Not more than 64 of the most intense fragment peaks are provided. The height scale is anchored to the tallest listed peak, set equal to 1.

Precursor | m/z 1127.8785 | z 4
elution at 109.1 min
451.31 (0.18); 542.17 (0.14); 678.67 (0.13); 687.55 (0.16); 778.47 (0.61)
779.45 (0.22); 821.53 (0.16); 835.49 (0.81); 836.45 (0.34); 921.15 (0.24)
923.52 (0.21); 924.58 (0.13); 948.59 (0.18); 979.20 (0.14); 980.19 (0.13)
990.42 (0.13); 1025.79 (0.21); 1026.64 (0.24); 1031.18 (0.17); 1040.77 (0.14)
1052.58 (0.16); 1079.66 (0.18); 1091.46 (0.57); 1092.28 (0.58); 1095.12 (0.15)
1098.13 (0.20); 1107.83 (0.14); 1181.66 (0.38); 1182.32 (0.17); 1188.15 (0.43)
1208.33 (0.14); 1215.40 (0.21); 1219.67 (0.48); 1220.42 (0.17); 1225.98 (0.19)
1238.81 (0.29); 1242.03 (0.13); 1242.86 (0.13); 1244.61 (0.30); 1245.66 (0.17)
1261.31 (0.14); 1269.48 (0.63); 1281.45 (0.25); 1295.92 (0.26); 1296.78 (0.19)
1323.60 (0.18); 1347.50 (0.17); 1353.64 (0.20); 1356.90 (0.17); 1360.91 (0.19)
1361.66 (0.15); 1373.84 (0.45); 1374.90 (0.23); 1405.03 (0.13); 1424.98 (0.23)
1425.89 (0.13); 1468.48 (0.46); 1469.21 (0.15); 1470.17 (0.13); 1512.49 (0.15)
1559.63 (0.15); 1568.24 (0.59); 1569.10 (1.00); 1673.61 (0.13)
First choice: [+304.2071]-N[+0.9840]SFGVIPSTPLAIHTPLMPNQSIDVSLPLNTLGPVMK[+304.2071]
Confidence: likely
Precursor neutral mass: 4507.485 Da
Assignments: y1 +K[+304.2071] = 451.31, y4 +PVM = 778.47, y5 +G = 835.49, y6 +L = 948.59, y10 = 1373.84, y10++ = 687.55, y26+++ = 1031.18, b6 = 923.52, b15++ = 921.15, b18++ +PLM = 1091.46, b21++ +PNQ = 1261.31, b23++ +SI = 1361.66, b25++ +DV = 1468.48, b27++ +SL = 1568.24, b29++ +PL = 1673.61, b20-H2O++ = 1188.15, b22-H2O++ = 1295.92, y4 isotope = 779.45, y5 isotope = 836.45, b6 isotope = 924.58, y10 isotope = 1374.90

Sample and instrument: This sample is of Homo sapiens origin. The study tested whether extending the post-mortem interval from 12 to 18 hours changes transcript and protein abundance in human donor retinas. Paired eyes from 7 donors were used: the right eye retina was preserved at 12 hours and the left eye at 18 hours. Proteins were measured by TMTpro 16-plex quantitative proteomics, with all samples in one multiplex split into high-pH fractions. Recorded for this sample: material: retina (macular punch inferior to fovea); mixed in multiplex: post-mortem interval 12 h and 18 h, 7 donors; fraction: high pH fraction 35% acetonitrile. The proteins had been digested by trypsin. Precursors were fragmented using CID; instrument: Orbitrap Eclipse. Low-resolution MS/MS; allow 0.5 m/z on fragment masses.